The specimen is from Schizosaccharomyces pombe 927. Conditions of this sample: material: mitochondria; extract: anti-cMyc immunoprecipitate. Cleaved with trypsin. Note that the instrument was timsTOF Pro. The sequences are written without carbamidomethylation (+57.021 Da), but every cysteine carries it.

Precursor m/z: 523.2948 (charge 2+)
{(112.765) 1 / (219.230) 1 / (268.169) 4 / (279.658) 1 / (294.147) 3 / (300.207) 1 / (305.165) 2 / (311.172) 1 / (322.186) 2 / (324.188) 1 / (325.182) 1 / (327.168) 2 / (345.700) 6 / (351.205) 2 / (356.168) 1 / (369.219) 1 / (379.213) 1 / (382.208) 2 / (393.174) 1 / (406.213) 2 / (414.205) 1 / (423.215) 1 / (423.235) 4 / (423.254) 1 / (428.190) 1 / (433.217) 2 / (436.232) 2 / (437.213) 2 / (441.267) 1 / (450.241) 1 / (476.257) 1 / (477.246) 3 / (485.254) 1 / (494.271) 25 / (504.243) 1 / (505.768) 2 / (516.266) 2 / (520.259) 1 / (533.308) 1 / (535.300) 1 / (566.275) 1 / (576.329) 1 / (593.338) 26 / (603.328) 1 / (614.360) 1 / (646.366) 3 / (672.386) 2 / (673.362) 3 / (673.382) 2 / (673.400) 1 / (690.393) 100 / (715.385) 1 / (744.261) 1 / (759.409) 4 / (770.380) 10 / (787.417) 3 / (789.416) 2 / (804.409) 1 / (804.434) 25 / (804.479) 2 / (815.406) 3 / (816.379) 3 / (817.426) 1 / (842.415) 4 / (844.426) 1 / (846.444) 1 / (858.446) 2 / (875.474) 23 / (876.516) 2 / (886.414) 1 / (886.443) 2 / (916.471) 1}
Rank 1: GIANPVATFR
ID confidence: confident, 99%
Modifications: none; Chemical formula: C47H76N14O13; Theoretical neutral mass: 1044.5716 Da; Mass error: +3.3 ppm; Share of listed intensity explained: 68%; Backbone bonds with an ion: 7 of 9; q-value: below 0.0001; Source protein: Homoisocitrate dehydrogenase (lys12, O14104); Observed mass: 1044.575 Da; Order taken from the database: G1-I2, F9-R10
Peak identities: 311.172 = internal NPV; 322.186 = y2; 345.700 = y6^2; 382.208 = internal ANPV; 423.235 = y3; 476.257 = y4-H2O; 477.246 = y4-NH3; 494.271 = y4; 593.338 = y5; 672.386 = y6-H2O; 673.362 = y6-NH3; 690.393 = y6; 804.434 = y7; 858.446 = y8-NH3; 875.474 = y8